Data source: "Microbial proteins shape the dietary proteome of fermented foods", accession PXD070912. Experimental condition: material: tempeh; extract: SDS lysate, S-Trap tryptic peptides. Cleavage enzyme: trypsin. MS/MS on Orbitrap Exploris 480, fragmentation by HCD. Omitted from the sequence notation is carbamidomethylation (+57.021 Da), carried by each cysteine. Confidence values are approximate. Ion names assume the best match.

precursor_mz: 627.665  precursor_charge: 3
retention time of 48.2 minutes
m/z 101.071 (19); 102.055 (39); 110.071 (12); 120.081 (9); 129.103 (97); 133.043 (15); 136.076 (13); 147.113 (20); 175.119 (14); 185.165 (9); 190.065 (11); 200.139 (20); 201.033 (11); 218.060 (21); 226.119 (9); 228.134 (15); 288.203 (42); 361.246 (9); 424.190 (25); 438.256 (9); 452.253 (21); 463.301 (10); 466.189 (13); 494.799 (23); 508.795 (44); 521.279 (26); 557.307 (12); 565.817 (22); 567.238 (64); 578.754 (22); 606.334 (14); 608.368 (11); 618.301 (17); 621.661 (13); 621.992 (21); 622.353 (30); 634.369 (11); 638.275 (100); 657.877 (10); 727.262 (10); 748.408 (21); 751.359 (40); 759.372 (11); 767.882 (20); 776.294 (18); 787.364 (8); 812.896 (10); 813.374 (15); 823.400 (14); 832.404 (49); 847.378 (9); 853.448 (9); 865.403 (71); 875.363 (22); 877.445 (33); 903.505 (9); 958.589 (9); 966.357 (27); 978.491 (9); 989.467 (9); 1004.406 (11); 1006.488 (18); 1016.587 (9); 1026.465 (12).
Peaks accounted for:
mz,ion
638.275,y5
129.103,b2^2
865.403,y7
567.238,y4
508.795,b8^2
751.359,y6
102.055,immonium E
622.353,b10^2
565.817,b9^2
621.992,precursor-17^3
452.253,b7^2
200.139,internal IN-28
133.043,immonium C(cam)
228.134,internal IN
175.119,y1
606.334,precursor-64^3
621.661,precursor-18^3
466.189,y3
557.307,b9-17^2
657.877,b11^2
812.896,y13^2
903.505,b7
1016.587,b8
978.491,y8
First choice: KKM(ox)EKELINLATMCR [almost certain, 99%]
Formula: C78H141N23O24S3; Matched intensity: 52%; Backbone bonds with an ion: 8 of 14; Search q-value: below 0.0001